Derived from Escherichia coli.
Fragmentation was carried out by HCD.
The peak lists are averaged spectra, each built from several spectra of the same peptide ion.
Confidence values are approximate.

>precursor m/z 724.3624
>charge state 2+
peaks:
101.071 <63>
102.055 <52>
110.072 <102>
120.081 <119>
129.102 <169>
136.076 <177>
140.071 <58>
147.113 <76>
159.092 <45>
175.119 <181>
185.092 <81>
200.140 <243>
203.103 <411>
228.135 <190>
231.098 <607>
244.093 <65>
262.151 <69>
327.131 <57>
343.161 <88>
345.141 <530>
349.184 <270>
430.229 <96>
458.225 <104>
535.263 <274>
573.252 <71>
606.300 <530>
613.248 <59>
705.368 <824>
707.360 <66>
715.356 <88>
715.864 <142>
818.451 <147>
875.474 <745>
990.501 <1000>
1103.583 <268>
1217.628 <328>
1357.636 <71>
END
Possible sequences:
#1 TENLDGIVAWSSR 99%
Share of listed intensity explained: 88%; Backbone bonds with an ion: 11 of 12; Order not shown by the fragments: T1-E2
Peak annotations: 102.06 is Imm-E; 159.09 is Imm-W; 175.12 is y1; 200.14 is internal-NL-CO; 203.10 is a2; 228.14 is internal-NL; 231.10 is b2; 244.09 is internal-EN; 262.15 is y2; 327.13 is b3-H2O; 343.16 is internal-NLD; 345.14 is b3; 349.18 is y3; 430.23 is a4; 458.23 is b4; 535.26 is y4; 573.25 is b5; 606.30 is y5; 613.25 is b6-NH3; 705.37 is y6; 715.36 is precursor-H2O 2+; 715.86 is precursor-H2O 2+ 13C; 818.45 is y7; 875.47 is y8; 990.50 is y9; 1103.58 is y10; 1217.63 is y11